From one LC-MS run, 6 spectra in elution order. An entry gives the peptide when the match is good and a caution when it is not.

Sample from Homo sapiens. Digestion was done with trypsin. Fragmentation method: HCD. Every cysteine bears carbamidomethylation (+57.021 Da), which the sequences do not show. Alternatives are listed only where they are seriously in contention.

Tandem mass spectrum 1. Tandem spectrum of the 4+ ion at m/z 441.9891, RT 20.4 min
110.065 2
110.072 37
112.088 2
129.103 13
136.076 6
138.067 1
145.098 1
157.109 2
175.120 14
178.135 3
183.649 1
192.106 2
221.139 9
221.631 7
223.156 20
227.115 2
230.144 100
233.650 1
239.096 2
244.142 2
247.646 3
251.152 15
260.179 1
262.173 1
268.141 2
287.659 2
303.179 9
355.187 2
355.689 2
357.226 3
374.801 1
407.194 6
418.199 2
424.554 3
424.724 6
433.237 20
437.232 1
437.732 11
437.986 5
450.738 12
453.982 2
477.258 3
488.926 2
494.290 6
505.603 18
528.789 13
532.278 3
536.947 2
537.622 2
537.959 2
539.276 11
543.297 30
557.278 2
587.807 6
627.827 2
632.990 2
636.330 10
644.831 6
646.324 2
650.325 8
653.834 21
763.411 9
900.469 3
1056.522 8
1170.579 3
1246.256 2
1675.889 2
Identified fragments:
y_1	175.120
y_3++	230.144
y_4++	287.659
y_4+++	192.106
y_6++	433.237
y_8++	539.276
y_9++	587.807
y_10++	636.330
y_10+++	424.554
y_12+++	505.603
y_13+++	543.297
b_2	251.152
b_4	494.290
b_4++	247.646
b_8	900.469
b_8++	450.738
b_9++	532.278
b_9+++	355.187
b_11++	653.834
y_1-H2O	157.109
y_3-NH3++	221.631
y_4-NH3	557.278
y_6-NH3++	424.724
y_10-NH3++	627.827
b_4-NH3	477.258
b_11-H2O++	644.831
a_2	223.156
precursor-NH3++++	437.732
int. SR	244.142
int. LSR	357.226
int. DYK	407.194
immonium H	110.072
immonium R-NH3	112.088
immonium Y	136.076
precursor-NH3++++ 13C	437.986
Best candidate: HLSRPPPDYKDQRR
Assignment confidence: confident
Other possibilities: -
Formula: C76H121N27O22
Precursor mass error: +5.3 ppm
Share of listed intensity explained: 77%
Order not shown by the fragments: S3-R4, P7-D8, Q12-R13

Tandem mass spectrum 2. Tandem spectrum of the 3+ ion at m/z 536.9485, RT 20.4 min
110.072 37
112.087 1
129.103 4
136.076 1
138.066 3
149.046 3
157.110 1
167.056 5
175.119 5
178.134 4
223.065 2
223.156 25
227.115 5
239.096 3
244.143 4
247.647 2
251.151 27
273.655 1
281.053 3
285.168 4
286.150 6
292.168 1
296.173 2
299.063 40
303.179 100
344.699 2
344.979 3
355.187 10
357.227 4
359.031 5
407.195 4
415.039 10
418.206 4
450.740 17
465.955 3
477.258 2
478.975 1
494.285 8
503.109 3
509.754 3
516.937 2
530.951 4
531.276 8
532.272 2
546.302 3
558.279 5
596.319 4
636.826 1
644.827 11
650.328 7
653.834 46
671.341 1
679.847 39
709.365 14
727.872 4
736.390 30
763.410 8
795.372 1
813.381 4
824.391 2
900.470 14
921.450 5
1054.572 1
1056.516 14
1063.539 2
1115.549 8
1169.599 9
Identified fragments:
y_1	175.119
y_2	303.179
y_3	418.206
y_4	546.302
y_4++	273.655
y_5	709.365
y_5++	355.187
y_6	824.391
y_7	921.450
y_8++	509.754
y_9	1115.549
y_9++	558.279
y_11++	679.847
y_12++	736.390
b_2	251.151
b_4	494.285
b_4++	247.647
b_5++	296.173
b_6++	344.699
b_8	900.470
b_8++	450.740
b_9	1063.539
b_9++	532.272
b_10++	596.319
b_11++	653.834
y_1-H2O	157.110
y_2-H2O	285.168
y_2-NH3	286.150
y_12-NH3++	727.872
b_4-NH3	477.258
b_11-H2O++	644.827
a_2	223.156
precursor-NH3+++	531.276
int. SR	244.143
int. YK	292.168
int. LSR	357.227
int. DYK	407.195
immonium H	110.072
immonium R-NH3	112.087
immonium Y	136.076
Best candidate: HLSRPPPDYKDQR
Assignment confidence: confident
Other possibilities: -
Formula: C70H109N23O21
Precursor mass error: +4.2 ppm
Share of listed intensity explained: 76%
Order not shown by the fragments: S3-R4

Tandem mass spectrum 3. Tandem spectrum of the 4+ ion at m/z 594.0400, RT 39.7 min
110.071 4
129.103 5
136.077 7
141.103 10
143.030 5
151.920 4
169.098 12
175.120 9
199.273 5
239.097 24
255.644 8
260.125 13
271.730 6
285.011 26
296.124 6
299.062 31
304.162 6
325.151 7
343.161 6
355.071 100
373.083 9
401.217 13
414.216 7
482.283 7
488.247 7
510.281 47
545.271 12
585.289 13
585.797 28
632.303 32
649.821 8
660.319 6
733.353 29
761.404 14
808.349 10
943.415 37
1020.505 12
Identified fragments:
y_1	175.120
y_2	304.162
y_3	401.217
y_4	488.247
y_5	545.271
y_6	632.303
y_7	733.353
y_10	1020.505
b_3	414.216
b_8	943.415
y_12-H2O++	585.797
int. PASS	343.161
immonium H	110.071
immonium Y	136.077
Best candidate: LYHPDSTELQ(+0.98)PASSLTSGSPER
Assignment confidence: leaning
Other possibilities: LYHPDSTELQPASSLTSGSPER at M+1 (doubtful)
Either deamidation, or the instrument picked a heavier isotope.

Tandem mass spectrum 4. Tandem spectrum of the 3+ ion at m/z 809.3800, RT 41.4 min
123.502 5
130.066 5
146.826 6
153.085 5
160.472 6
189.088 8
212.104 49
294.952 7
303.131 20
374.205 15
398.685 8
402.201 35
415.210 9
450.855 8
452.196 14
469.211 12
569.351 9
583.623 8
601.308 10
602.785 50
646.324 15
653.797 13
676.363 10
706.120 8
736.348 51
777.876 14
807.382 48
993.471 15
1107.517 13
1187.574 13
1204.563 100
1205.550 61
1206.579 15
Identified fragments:
y_7	736.348
y_8	807.382
y_9	993.471
y_10	1107.517
y_11	1204.563
y_11++	602.785
b_2	189.088
b_3	303.131
b_4	402.201
b_6	646.324
y_4-H2O	374.205
b_12-NH3	1205.550
int. PN	212.104
Best candidate: TSNVMITSN(+0.98)TTAPNWASQEGTSK
Assignment confidence: fairly confident
Other possibilities: -
Formula: C100H160N28O40S
Precursor mass error: +4.7 ppm
Share of listed intensity explained: 72%
Order not shown by the fragments: T1-S2, M5-I6, T7-A12, S17-K23

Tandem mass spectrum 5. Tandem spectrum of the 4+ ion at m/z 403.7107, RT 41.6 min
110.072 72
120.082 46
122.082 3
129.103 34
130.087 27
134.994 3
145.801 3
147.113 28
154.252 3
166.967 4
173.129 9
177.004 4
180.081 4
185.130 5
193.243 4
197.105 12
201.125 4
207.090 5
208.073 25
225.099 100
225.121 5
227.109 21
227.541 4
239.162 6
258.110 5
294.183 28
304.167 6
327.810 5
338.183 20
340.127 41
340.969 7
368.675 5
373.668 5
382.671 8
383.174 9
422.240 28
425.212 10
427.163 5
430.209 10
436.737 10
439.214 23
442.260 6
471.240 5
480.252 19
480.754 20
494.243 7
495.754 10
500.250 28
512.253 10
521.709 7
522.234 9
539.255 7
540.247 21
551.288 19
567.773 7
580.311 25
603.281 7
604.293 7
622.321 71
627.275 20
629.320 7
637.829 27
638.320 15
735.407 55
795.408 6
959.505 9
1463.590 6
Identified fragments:
y_1	147.113
y_2	294.183
y_4	422.240
y_5	551.288
y_6	622.321
y_7	735.407
y_8++	436.737
y_9	959.505
y_9++	480.252
y_11++	580.311
y_12++	637.829
y_13+++	471.240
y_14+++	500.250
b_2	201.125
b_3	338.183
b_4++	227.109
b_5	540.247
b_8++	439.214
b_9++	495.754
y_1-H2O	129.103
y_1-NH3	130.087
b_5-H2O	522.234
b_8-H2O++	430.209
a_2	173.129
int. IA	185.130
int. SH-CO	197.105
int. SH-H2O	207.090
int. SH	225.099
int. AEG	258.110
int. SHN(+0.98)	340.127
immonium H	110.072
immonium F	120.082
y_9++ 13C	480.754
Best candidate: LSHN(+0.98)SISHIAEGAFK
Assignment confidence: confident
Other possibilities: -
Formula: C71H110N20O23
Precursor mass error: +5.2 ppm
Share of listed intensity explained: 78%
Order not shown by the fragments: G12-A13

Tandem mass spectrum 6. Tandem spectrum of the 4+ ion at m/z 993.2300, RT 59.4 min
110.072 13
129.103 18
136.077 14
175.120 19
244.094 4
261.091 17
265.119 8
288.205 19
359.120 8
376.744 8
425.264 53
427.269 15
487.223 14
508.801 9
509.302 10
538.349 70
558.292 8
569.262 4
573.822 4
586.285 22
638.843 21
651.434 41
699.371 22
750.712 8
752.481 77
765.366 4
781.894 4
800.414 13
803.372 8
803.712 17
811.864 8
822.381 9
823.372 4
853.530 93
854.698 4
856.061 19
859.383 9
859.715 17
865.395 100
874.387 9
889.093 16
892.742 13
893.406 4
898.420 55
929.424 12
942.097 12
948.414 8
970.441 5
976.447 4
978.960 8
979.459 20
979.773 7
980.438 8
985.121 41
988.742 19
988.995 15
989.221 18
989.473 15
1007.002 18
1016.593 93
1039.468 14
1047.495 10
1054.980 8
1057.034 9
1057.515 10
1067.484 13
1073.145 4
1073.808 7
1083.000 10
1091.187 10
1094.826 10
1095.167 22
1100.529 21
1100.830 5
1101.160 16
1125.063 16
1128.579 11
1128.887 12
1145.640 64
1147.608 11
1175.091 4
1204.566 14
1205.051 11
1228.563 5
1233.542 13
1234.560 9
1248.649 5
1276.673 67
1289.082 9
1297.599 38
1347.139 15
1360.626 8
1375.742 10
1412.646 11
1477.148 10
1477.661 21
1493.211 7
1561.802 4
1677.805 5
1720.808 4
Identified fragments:
y_1	175.120
y_2	288.205
y_3	425.264
y_4	538.349
y_5	651.434
y_6	752.481
y_6++	376.744
y_7	853.530
y_7++	427.269
y_8	1016.593
y_8++	508.801
y_9	1145.640
y_10	1276.673
y_10++	638.843
y_11	1375.742
y_13	1561.802
y_18++	1057.034
y_19+++	750.712
y_20++	1175.091
y_25++	1493.211
y_28+++	1091.187
y_29+++	1128.887
b_4	487.223
b_5	586.285
b_6	699.371
b_7	800.414
b_10	1100.529
b_12	1360.626
b_15	1720.808
b_16++	929.424
b_17++	978.960
b_18++	1047.495
b_19++	1083.000
b_20+++	765.366
b_21++	1205.051
b_21+++	803.712
b_26++	1477.661
b_5-NH3	569.262
b_17-NH3++	970.441
b_23-H2O++	1289.082
a_5	558.292
int. NE	244.094
int. ME	261.091
int. YT	265.119
int. DNE	359.120
immonium H	110.072
immonium Y	136.077
y_8++ 13C	509.302
Best candidate: KDNEVLTNADMENFVHVHAQ(+0.98)DGEVMEYTTILHLR
Assignment confidence: tentative
Other possibilities: KDNEVLTNADMENFVHVHAQDGEVMEYTTILHLR at M+1 (doubtful); KDNEVLTNADMEN(+0.98)FVHVHAQDGEVMEYTTILHLR (doubtful)